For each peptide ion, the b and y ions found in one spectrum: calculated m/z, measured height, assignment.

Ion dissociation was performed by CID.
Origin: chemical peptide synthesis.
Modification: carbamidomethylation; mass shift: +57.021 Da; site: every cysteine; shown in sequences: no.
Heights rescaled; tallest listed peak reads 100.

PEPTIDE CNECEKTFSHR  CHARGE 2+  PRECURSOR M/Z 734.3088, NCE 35
(1293.499,7) "b10"
(1193.537,11) "y9"
(1069.408,12) "b8"
(1064.494,41) "y8"
(922.339,11) "b7"
(904.464,19) "y7"
(821.292,10) "b6"
(775.421,66) "y6"
(693.197,29) "b5"
(654.294,27) "y10^2+"
(647.326,100) "y5"
(647.253,100) "b10^2+"
(578.724,2) "b9^2+"
(564.154,9) "b4"
(546.278,56) "y4"
(404.123,26) "b3"
(399.210,24) "y3"
(388.214,1) "y6^2+"
(312.178,11) "y2"
(275.081,8) "b2"

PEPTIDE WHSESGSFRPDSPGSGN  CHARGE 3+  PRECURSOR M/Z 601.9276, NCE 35
(1373.587,1) "b12"
(1286.555,1) "b11"
(1074.475,1) "b9"
(1033.470,1) "y10"
(918.374,1) "b8"
(886.401,1) "y9"
(836.361,72) "b16^2+"
(807.850,100) "b15^2+"
(771.306,1) "b7"
(764.334,18) "b14^2+"
(740.819,2) "y15^2+"
(735.823,7) "b13^2+"
(730.300,12) "y8"
(697.303,1) "y14^2+"
(687.297,73) "b12^2+"
(684.274,1) "b6"
(643.781,12) "b11^2+"
(633.247,1) "y7"
(627.252,1) "b5"
(589.265,1) "y12^2+"
(586.268,5) "b10^2+"
(560.755,1) "y11^2+"
(540.220,2) "b4"
(537.741,27) "b9^2+"
(518.221,7) "y6"
(517.239,1) "y10^2+"
(459.691,1) "b8^2+"
(443.704,1) "y9^2+"
(431.188,41) "y5"
(411.178,1) "b3"
(386.156,1) "b7^2+"
(334.136,1) "y4"
(324.146,5) "b2"
(314.130,1) "b5^2+"
(277.114,3) "y3"
(190.082,5) "y2"

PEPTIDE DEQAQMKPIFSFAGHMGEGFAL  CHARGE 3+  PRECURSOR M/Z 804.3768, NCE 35
(1550.731,1) "b14"
(1493.709,1) "b13"
(1483.704,1) "y14"
(1422.672,1) "b12"
(1370.620,1) "y13"
(1275.604,1) "b11"
(1223.551,2) "y12"
(1188.572,1) "b10"
(1148.548,2) "y21^2+"
(1140.514,39) "b21^2+"
(1136.519,2) "y11"
(1104.996,100) "b20^2+"
(1084.027,16) "y20^2+"
(1041.503,3) "b9"
(1031.462,34) "b19^2+"
(1019.997,2) "y19^2+"
(1002.951,20) "b18^2+"
(989.451,5) "y10"
(984.479,1) "y18^2+"
(938.429,6) "b17^2+"
(928.419,2) "b8"
(920.450,14) "y17^2+"
(918.414,7) "y9"
(909.919,2) "b16^2+"
(861.392,6) "y8"
(854.929,2) "y16^2+"
(831.367,3) "b7"
(775.869,24) "b14^2+"
(747.358,19) "b13^2+"
(742.356,2) "y14^2+"
(724.333,8) "y7"
(711.840,7) "b12^2+"
(703.272,4) "b6"
(638.306,2) "b11^2+"
(612.279,2) "y12^2+"
(594.790,4) "b10^2+"
(593.293,2) "y6"
(572.231,5) "b5"
(536.271,1) "y5"
(521.255,1) "b9^2+"
(495.229,1) "y10^2+"
(444.173,1) "b4"
(431.200,1) "y8^2+"
(416.187,1) "b7^2+"
(407.229,2) "y4"
(373.135,1) "b3"
(350.207,1) "y3"
(245.077,2) "b2"

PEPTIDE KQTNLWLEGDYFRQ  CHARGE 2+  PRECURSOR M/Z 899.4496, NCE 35
(1669.797,8) "y13"
(1651.823,4) "b13"
(1541.738,32) "y12"
(1495.722,4) "b12"
(1440.691,12) "y11"
(1348.653,5) "b11"
(1326.648,18) "y10"
(1213.564,82) "y9"
(1185.590,47) "b10"
(1070.563,3) "b9"
(1027.484,88) "y8"
(1013.541,34) "b8"
(914.400,52) "y7"
(884.499,22) "b7"
(835.402,34) "y13^2+"
(826.415,100) "b13^2+"
(785.358,82) "y6"
(771.415,24) "b6"
(771.373,24) "y12^2+"
(728.336,11) "y5"
(613.309,84) "y4"
(607.285,1) "y9^2+"
(593.299,1) "b10^2+"
(585.336,11) "b5"
(514.246,1) "y8^2+"
(507.274,1) "b8^2+"
(472.251,3) "b4"
(450.246,8) "y3"
(358.208,3) "b3"
(303.178,3) "y2"
(257.161,2) "b2"